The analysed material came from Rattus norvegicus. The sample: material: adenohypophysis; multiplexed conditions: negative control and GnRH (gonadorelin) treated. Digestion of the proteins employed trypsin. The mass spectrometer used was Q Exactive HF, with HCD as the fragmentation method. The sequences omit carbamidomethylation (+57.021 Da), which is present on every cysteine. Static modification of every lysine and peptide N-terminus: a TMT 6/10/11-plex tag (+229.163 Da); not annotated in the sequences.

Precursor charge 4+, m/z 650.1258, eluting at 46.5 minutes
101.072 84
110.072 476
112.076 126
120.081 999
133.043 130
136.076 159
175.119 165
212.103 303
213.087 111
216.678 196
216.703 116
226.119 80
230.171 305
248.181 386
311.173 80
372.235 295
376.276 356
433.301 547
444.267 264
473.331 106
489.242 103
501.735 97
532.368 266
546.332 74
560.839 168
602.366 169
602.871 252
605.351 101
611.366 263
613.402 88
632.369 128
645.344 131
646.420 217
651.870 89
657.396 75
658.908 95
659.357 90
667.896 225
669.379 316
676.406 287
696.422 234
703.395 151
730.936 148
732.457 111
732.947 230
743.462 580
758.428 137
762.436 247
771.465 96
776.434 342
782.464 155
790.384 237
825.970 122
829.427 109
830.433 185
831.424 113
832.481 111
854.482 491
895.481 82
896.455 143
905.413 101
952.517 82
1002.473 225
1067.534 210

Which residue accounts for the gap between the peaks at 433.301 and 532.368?
The spacing comes out at 99.067. That corresponds to valine (V), residue mass 99.068.

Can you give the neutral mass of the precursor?
2596.474 Da. Working: subtract the proton mass 1.00728 from the m/z, then multiply by 4.

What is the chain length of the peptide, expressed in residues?
18 residues.

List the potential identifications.
YKDGVVTIGCVGFPNVGK
Confidence: 99%

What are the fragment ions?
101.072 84 n/a
110.072 476 n/a
112.076 126 n/a
120.081 999 F immonium
133.043 130 C(cam) immonium
136.076 159 Y immonium
175.119 165 n/a
212.103 303 internal PN
213.087 111 n/a
216.678 196 n/a
216.703 116 n/a
226.119 80 n/a
230.171 305 whole tag
248.181 386 n/a
311.173 80 internal PNV
372.235 295 y5^2
376.276 356 y1
433.301 547 y2
444.267 264 n/a
473.331 106 n/a
489.242 103 n/a
501.735 97 n/a
532.368 266 y3
546.332 74 n/a
560.839 168 b6^2
602.366 169 b7-18^2
602.871 252 n/a
605.351 101 n/a
611.366 263 b7^2
613.402 88 n/a
632.369 128 n/a
645.344 131 n/a
646.420 217 n/a
651.870 89 n/a
657.396 75 n/a
658.908 95 b8-18^2
659.357 90 n/a
667.896 225 n/a
669.379 316 n/a
676.406 287 n/a
696.422 234 b9^2
703.395 151 n/a
730.936 148 n/a
732.457 111 n/a
732.947 230 n/a
743.462 580 y5
758.428 137 n/a
762.436 247 n/a
771.465 96 n/a
776.434 342 b10^2
782.464 155 n/a
790.384 237 n/a
825.970 122 b11^2
829.427 109 n/a
830.433 185 n/a
831.424 113 n/a
832.481 111 n/a
854.482 491 b12^2
895.481 82 n/a
896.455 143 n/a
905.413 101 n/a
952.517 82 n/a
1002.473 225 n/a
1067.534 210 n/a